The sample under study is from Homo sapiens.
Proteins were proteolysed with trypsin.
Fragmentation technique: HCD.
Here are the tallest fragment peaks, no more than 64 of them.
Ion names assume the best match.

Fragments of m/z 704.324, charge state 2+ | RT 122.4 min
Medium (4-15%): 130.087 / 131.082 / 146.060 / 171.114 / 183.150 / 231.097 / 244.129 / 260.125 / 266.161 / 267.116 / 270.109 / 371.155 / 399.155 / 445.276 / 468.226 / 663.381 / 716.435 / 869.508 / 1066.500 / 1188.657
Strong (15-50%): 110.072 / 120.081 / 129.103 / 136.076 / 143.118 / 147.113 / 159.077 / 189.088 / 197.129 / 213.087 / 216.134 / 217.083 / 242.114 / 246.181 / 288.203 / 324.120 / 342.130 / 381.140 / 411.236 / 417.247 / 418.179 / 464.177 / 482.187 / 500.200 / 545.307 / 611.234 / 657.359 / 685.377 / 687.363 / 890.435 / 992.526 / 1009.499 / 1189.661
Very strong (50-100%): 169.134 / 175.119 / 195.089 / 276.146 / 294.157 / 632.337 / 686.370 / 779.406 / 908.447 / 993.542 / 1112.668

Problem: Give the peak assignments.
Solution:
120.081	imm(F)
175.119	y_1
213.087	a_2
242.114	TGT-H2O internal
260.125	TGT internal
288.203	y_2
324.120	b_3-H2O
342.130	b_3
371.155	a_4
381.140	b_4-H2O
399.155	b_4
417.247	y_3
482.187	b_5-H2O
500.200	b_5
545.307	y_4
611.234	b_6-H2O
632.337	y_5
779.406	y_6
890.435	y_7-H2O
908.447	y_7
1009.499	y_8

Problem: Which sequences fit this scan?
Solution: [Gln->pyro-Glu]-QETGTEFSQELR
Assignment confidence: firm
Next best: n/a

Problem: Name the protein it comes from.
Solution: IQ calmodulin-binding motif-containing protein 1 (IQCB1, Q15051), residues 264 to 275.

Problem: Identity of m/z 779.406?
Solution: That's y_6 at m/z 779.406, in other words the last 6 residues (FSQELR), charge 1+.

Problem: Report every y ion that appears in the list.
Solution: y1, y2, y3, y4, y5, y6, y7 and y8.